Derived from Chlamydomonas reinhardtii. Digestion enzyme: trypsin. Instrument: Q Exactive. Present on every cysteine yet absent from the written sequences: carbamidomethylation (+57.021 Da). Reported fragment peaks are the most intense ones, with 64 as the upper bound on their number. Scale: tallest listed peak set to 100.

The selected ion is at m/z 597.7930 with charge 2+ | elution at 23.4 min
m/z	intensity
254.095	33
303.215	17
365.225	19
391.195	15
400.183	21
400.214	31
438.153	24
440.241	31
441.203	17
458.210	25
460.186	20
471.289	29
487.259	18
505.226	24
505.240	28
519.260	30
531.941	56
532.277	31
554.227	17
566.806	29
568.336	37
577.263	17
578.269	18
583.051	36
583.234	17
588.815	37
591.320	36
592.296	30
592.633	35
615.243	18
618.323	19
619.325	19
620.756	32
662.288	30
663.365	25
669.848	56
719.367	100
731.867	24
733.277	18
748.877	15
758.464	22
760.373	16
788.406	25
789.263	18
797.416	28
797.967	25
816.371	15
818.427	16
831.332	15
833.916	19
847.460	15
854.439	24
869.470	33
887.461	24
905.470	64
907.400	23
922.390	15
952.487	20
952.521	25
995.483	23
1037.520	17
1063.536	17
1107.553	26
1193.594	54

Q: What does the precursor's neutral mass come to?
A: The calculation (m/z − 1.00728) × 2 returns 1193.571 Da.

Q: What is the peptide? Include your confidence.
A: SAMSVTLSADGR (very strong)

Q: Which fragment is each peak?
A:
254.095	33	?
303.215	17	?
365.225	19	?
391.195	15	?
400.183	21	?
400.214	31	?
438.153	24	?
440.241	31	?
441.203	17	?
458.210	25	b5-H2O
460.186	20	?
471.289	29	?
487.259	18	?
505.226	24	?
505.240	28	y5
519.260	30	?
531.941	56	?
532.277	31	?
554.227	17	?
566.806	29	?
568.336	37	?
577.263	17	b6
578.269	18	?
583.051	36	?
583.234	17	?
588.815	37	?
591.320	36	?
592.296	30	?
592.633	35	?
615.243	18	?
618.323	19	y6
619.325	19	?
620.756	32	?
662.288	30	?
663.365	25	?
669.848	56	?
719.367	100	y7
731.867	24	?
733.277	18	?
748.877	15	?
758.464	22	?
760.373	16	?
788.406	25	?
789.263	18	?
797.416	28	?
797.967	25	?
816.371	15	?
818.427	16	y8
831.332	15	?
833.916	19	?
847.460	15	?
854.439	24	?
869.470	33	?
887.461	24	y9-H2O
905.470	64	y9
907.400	23	?
922.390	15	?
952.487	20	?
952.521	25	?
995.483	23	?
1037.520	17	?
1063.536	17	?
1107.553	26	y11
1193.594	54	?